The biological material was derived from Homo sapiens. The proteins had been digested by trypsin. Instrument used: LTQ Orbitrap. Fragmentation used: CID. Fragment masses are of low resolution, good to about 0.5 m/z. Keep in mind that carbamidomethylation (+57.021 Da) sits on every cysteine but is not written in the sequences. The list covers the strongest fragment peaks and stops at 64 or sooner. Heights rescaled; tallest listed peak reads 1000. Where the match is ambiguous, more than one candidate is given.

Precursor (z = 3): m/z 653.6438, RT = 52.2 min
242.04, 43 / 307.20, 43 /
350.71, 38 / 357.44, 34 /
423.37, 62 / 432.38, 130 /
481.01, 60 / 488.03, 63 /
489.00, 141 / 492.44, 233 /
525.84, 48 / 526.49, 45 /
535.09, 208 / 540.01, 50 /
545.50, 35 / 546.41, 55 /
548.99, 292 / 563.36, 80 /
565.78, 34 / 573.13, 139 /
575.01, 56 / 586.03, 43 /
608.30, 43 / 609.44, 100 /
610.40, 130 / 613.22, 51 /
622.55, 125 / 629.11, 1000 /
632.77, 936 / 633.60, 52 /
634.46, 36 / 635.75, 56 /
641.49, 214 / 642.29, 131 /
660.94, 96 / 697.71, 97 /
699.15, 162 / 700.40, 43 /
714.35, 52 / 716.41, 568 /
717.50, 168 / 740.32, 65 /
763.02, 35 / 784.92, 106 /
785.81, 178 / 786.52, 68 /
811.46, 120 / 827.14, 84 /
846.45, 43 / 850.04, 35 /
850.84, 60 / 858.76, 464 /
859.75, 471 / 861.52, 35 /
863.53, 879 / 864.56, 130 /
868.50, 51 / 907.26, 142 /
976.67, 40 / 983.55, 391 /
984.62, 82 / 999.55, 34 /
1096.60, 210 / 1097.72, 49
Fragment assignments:
307.20 → y2 +CK
563.36 → y4 +QQ
716.41 → y5 +H[Oxidation]
863.53 → y6 +F
432.38 → y6++
976.67 → y7 +I
489.00 → y7++
575.01 → y9++ +GD
610.40 → y10++ +A
785.81 → y13++ +HDV
859.75 → y14++ +F
526.49 → b4
641.49 → b5 +D
740.32 → b6 +V
811.46 → b7 +A
868.50 → b8 +G
983.55 → b9 +D
492.44 → b9++
1096.60 → b10 +I
548.99 → b10++
622.55 → b11++ +F
699.15 → b12++ +H[Oxidation]
763.02 → b13++ +Q
827.14 → b14++ +Q
907.26 → b15++ +C
846.45 → y6-NH3
864.56 → y6 M+1
984.62 → b9 M+1
1097.72 → b10 M+1
Putative IDs: {"LQFHDVAGDIFH[Oxidation]QQCK": 0.70, "another sequence or form": 0.30}